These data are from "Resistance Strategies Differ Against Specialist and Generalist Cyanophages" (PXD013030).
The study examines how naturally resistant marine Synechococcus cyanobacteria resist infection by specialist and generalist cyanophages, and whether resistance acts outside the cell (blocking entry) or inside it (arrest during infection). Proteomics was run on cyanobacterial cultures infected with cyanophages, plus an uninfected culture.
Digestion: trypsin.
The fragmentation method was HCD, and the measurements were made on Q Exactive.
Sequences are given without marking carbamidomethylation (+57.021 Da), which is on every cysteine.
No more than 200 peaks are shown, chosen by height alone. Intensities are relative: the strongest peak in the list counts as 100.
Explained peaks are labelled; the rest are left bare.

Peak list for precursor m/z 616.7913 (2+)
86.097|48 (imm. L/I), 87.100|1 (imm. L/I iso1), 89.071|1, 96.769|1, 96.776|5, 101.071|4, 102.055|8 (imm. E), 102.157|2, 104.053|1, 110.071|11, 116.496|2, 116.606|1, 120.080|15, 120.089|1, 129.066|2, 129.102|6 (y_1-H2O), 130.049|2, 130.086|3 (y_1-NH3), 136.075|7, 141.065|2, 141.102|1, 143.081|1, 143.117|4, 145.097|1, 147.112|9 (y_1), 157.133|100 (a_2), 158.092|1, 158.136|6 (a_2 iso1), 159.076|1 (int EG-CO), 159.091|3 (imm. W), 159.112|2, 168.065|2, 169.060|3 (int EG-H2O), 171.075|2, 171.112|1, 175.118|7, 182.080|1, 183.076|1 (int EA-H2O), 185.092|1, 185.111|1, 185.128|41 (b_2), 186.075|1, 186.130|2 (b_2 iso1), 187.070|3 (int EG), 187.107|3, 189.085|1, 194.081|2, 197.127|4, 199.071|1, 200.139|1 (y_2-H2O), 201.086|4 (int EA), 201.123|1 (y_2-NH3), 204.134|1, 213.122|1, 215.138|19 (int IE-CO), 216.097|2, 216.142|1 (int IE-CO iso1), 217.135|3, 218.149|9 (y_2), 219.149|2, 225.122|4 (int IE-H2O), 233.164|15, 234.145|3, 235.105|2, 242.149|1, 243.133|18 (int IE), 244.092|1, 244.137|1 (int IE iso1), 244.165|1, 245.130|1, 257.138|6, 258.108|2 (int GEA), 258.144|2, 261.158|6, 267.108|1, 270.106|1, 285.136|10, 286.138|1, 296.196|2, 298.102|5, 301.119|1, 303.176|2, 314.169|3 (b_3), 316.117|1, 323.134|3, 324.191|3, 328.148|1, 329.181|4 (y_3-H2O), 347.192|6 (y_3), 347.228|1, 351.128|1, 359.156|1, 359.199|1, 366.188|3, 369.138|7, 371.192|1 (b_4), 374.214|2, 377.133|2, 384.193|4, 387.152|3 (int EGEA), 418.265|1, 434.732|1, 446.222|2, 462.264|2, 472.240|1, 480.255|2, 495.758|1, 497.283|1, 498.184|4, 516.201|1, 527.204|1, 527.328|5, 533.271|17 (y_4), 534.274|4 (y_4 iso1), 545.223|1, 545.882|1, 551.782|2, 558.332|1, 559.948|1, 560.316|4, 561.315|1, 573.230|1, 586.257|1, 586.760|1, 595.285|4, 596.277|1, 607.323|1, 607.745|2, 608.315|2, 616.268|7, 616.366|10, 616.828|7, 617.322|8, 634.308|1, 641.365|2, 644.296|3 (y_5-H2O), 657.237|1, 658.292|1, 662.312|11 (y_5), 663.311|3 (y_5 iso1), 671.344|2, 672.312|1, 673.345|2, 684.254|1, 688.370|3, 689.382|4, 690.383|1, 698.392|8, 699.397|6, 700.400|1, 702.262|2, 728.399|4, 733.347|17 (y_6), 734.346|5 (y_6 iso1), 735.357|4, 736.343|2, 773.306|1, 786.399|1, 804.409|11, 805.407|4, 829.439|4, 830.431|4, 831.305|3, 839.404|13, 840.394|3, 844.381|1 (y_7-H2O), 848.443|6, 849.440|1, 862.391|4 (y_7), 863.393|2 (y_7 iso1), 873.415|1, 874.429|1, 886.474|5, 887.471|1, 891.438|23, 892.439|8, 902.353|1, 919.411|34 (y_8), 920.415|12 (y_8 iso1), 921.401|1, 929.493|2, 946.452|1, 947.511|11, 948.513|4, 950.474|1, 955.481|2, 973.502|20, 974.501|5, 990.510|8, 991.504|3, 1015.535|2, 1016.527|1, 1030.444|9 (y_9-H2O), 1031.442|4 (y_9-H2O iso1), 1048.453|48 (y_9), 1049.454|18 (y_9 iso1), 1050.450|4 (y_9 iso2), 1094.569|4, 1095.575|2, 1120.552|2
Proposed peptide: AIEGEAEWEAK (50%); or ALEGEAEWEAK (50%)
Neutral mass: 1231.568 Da